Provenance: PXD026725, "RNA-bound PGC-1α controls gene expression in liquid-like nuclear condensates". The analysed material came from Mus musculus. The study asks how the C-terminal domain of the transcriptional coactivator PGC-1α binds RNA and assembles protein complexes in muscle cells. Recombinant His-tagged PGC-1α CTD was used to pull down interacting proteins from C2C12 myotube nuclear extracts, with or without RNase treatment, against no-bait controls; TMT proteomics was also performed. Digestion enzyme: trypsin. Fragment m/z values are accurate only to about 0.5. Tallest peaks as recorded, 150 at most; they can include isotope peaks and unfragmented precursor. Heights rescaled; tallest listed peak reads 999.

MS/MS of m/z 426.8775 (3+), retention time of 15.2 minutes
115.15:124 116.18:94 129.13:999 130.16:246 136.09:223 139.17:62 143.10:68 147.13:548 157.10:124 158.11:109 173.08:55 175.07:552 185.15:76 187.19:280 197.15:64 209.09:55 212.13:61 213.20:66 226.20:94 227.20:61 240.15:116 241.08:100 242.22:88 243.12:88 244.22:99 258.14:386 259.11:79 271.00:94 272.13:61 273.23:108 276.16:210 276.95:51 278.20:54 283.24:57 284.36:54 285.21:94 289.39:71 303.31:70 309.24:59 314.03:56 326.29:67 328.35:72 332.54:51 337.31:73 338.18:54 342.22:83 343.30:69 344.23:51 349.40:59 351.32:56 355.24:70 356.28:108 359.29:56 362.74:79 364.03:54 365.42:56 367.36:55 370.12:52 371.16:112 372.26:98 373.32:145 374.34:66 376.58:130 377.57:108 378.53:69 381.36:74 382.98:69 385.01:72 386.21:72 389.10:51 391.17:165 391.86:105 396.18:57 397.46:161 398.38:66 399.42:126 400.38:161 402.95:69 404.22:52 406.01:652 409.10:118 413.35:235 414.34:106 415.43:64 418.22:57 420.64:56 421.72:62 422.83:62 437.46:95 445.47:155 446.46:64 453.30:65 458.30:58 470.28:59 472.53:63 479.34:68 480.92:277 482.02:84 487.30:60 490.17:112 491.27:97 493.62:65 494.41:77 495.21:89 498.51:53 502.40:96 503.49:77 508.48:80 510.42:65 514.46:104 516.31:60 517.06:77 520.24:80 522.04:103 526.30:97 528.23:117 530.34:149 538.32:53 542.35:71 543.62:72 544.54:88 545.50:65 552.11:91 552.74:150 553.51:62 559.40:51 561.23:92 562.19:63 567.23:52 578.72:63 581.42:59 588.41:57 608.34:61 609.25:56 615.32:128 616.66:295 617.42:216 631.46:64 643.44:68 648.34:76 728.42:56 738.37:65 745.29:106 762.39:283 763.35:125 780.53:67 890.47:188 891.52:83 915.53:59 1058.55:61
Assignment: SSTLKNQEDEK
Probability correct: 0.99
Next best: nothing close
PTMs: none; Chemical formula: C51H87N15O23; Calculated monoisotopic mass: 1277.6099 Da; Precursor mass error: +0.6 ppm; Protein match: Peptidyl-prolyl cis-trans isomerase G (Ppig, A2AR02); Location: 701-711; Order not shown by the fragments: T3-L4, D9-E10
Ions assigned:
m/z 129.13: y1-H2O
m/z 147.13: y1
m/z 157.10: b2-H2O
m/z 175.07: b2
m/z 258.14: b3-H2O or y2-H2O
m/z 276.16: y2 or b3
m/z 391.17: y3
m/z 502.40: y8^2 or b9^2
m/z 520.24: y4
m/z 552.74: y9^2
m/z 631.46: b6
m/z 648.34: y5
m/z 745.29: y6-NH3
m/z 762.39: y6
m/z 763.35: y6 isotope
m/z 890.47: y7
m/z 891.52: y7 isotope